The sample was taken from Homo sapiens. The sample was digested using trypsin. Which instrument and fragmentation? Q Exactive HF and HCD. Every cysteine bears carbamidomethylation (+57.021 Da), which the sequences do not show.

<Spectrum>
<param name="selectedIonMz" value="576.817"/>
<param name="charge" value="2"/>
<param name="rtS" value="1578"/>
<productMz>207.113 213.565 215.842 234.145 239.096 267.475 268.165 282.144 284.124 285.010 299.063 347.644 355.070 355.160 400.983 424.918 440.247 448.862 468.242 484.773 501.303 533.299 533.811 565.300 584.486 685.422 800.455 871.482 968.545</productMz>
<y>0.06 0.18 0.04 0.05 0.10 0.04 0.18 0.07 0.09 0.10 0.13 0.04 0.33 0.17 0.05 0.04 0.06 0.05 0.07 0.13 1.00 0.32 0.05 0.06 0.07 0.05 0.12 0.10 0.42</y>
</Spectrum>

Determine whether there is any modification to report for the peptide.
Yes. The peptide carries the following: acetylation on K9.

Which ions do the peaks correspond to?
y2 = 234.145, internal-PK[Acetyl] = 268.165, b3 = 282.144, internal-PAD = 284.124, internal-PADA = 355.160, internal-PADAI = 468.242, y9^2 = 484.773, y4 = 501.303, y10^2 = 533.299, internal-PPADAI = 565.300, y6 = 685.422, y7 = 800.455, y8 = 871.482, y9 = 968.545

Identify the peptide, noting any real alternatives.
SPPADAIPK[Acetyl]SK - 98%

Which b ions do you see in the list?
b3.

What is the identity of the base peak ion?
It is y4 at m/z 501.303: the last 4 residues (PKSK), charge 1+.

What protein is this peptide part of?
Regulator of chromosome condensation (RCC1, P18754), residues 11 to 21.